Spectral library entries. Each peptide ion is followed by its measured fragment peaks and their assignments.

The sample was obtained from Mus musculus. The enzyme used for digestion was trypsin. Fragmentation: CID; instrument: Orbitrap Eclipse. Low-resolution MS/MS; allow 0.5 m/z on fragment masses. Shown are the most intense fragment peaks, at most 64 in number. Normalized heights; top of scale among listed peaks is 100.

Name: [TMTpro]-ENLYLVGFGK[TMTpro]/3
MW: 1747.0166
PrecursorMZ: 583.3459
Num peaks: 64
328.36 5
388.26 4
406.16 10 y5++ or a1
451.31 38 y1
452.31 10 y1 isotope
461.36 2
462.64 3
469.38 26 b5++
507.15 6
507.78 5
508.39 75 y2
509.64 12
516.07 3
517.21 3
518.93 90 b6++
522.46 5
524.15 3
532.87 3
537.30 3
538.29 2
539.54 2
545.40 6
546.38 17
547.43 100 b7++
569.67 7
571.16 4
573.83 14
577.27 5
594.27 3
601.96 4
603.16 25
604.18 3
606.37 3
620.14 8
621.03 89 b8++
627.15 14
633.08 2
648.28 2
649.54 44 b9++
651.21 3
655.44 22 y3
656.52 4 y3 isotope
661.28 3
669.04 2
693.87 7
694.50 2 y4-H2O
712.47 35 y4
713.74 8
726.93 3
762.66 3
764.70 5
794.25 3
794.88 4
796.34 9
797.45 3
819.16 8
824.56 5 b4
868.37 3
869.23 5
937.58 11 b5
938.64 3 b5 isotope
1036.76 2 b6
1093.73 8 b7
1094.69 2 b7 isotope
Confidence: 99%

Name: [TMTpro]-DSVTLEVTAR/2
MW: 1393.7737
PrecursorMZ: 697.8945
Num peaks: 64
215.05 18
347.65 29
389.46 12
401.74 22
420.05 23 b1
420.80 16
438.69 14
442.83 15
446.12 30 y4
449.24 20
475.39 12
503.55 22
519.39 11
548.15 19
574.97 22
598.52 26
605.75 19
613.90 9
626.31 13
676.79 14
679.92 13
682.90 27
686.91 25
688.77 92 prec-H2O++
707.10 11 b4
731.97 20
755.15 9
775.25 11
782.72 17
789.31 27 y7
802.26 17 b5-H2O
876.58 21
922.46 15
931.37 12 b6-H2O
949.56 43 b6
958.54 16
967.96 19
969.65 13
975.51 40 y9
981.16 21
1006.19 18
1030.43 9 b7-H2O
1048.43 17 b7
1090.41 25
1121.06 18
1144.48 29
1149.51 26 b8
1162.62 21
1163.34 14
1164.63 11
1180.64 16
1202.32 9
1218.41 11
1219.30 19
1233.60 89
1234.64 79
1235.53 38
1236.61 34
1237.64 67
1238.71 68
1239.72 100
1240.85 61
1261.77 11
1267.65 15
Confidence: 98%

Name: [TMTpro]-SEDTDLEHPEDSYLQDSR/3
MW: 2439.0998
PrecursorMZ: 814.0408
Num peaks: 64
262.14 20 y2
294.19 10
417.82 16
451.12 11
483.03 8
548.67 19
589.32 8
608.79 13
616.22 34 b8++
617.45 25
636.17 45 b3
636.83 10
648.17 12
665.11 20
673.54 28
674.18 23 y11++
715.65 16
729.15 20
746.38 12
770.28 22
773.96 15
779.40 13
786.54 8
787.20 12 b11++
790.25 29
794.71 15 y13++
795.77 30
799.27 18
802.12 12
804.56 20
821.31 15 b12-H2O++
845.17 27
852.20 47 y14++ or b5
864.53 8
880.09 12
888.02 16
897.65 15
902.77 49 y15++
913.20 35
940.68 24
944.63 19
965.67 16
968.87 16 b14++
970.31 8
983.61 23 y8
986.13 38
1032.24 19
1033.16 18
1058.92 18
1076.64 16
1090.12 87 b16++
1091.22 24
1094.54 62 b7
1095.48 23 b7 isotope
1106.70 14
1142.42 13
1143.57 20
1203.49 13
1209.49 100 y10
1210.70 75
1211.53 13
1220.53 13
1346.21 10
1413.25 9
Confidence: 99%

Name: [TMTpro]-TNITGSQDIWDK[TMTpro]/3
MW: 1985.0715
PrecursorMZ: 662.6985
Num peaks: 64
368.36 3
376.82 4
439.85 4 b6++
451.32 27 y1
452.43 7 y1 isotope
490.07 3
548.25 6 y2-H2O
550.30 4
552.84 3
561.13 6
561.81 15
566.35 46 y2
567.33 15 y2 isotope
598.52 10 y7++
602.09 3
603.02 3
603.96 7
604.87 4
609.62 4
613.17 100
614.40 5
617.75 51 b9++
618.43 53
624.75 4
630.33 3
633.18 9 b3
633.87 4
634.48 3
635.37 11
641.43 4
643.23 8
645.55 23
646.37 9
647.81 3
648.50 3
651.14 11
652.65 3
653.96 4
655.34 4
679.32 6
680.43 3
697.77 7
698.56 4
711.06 57 b10++
711.92 17
715.77 3
733.34 5
734.33 8
735.29 7
748.79 5
752.35 43 y3
753.49 22 y3 isotope
757.26 3
760.09 5
769.06 5
788.45 3
791.09 7
792.25 3
831.49 3
906.73 3
1121.66 6 b8
1122.50 6
1234.62 6 b9
1235.63 6 b9 isotope
Confidence: 99%

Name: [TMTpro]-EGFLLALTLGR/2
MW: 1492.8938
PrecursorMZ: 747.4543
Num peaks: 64
230.43 3
305.28 4
404.31 10
432.73 6
434.19 13 b1
446.46 4
468.35 5
475.20 3
491.26 3 b2
538.56 4
559.27 4 y5
566.21 14
588.50 4
604.35 9
630.15 7
632.52 5
634.31 4
638.26 27 b3
683.15 4
716.53 4
720.82 6
725.10 24
726.22 3
738.54 13 prec-H2O++
751.37 9 b4
758.82 5
774.22 5
823.57 3
856.45 5 y8
864.41 19 b5
882.20 4
890.42 5
928.48 5
935.56 22 b6
937.13 4
1003.45 4
1031.45 4
1048.60 12 b7
1060.53 46 y10
1061.64 10 y10 isotope
1090.51 27
1091.77 6
1149.74 4 b8
1189.75 7
1244.69 3 b9-H2O
1261.75 9
1262.69 7 b9
1301.61 4
1315.63 5
1317.60 4
1319.72 7 b10
1328.92 3
1332.71 47
1333.84 100
1335.13 76
1336.64 36
1337.64 27
1338.78 68
1339.76 52
1340.41 3
1363.81 6
1364.88 4
1365.95 8
1369.65 3
Confidence: 99%